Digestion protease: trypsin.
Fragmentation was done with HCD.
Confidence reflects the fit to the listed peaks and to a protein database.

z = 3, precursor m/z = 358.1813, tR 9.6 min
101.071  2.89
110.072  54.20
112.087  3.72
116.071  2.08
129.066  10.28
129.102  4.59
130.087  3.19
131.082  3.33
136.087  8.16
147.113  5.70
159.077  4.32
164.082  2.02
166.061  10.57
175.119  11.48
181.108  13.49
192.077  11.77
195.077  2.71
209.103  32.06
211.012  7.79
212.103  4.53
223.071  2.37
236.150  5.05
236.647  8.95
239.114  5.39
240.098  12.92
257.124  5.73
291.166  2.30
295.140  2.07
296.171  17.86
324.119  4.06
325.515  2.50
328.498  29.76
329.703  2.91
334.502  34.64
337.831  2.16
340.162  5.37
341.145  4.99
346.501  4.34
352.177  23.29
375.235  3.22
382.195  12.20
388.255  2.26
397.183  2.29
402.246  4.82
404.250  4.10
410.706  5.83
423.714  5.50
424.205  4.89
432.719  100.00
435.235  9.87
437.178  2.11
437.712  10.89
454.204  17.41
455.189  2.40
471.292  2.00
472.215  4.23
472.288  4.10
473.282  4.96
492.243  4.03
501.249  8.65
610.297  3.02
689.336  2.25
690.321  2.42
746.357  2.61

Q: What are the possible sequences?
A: AHTGDRPYR
Assignment confidence: confident

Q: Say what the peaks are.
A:
432.719 → y7++
110.072 → imm. H
334.502 → y8+++
209.103 → b2
352.177 → precursor-H2O+++
296.171 → y4++
181.108 → a2
382.195 → y6++
175.119 → y1
435.235 → y3
501.249 → y8++
423.714 → y7-H2O++
239.114 → int. HT
424.205 → y7-NH3++
159.077 → int. TG
492.243 → y8-H2O++
112.087 → imm. R-NH3
131.082 → int. TG-CO
746.357 → y6-NH3
689.336 → y5-NH3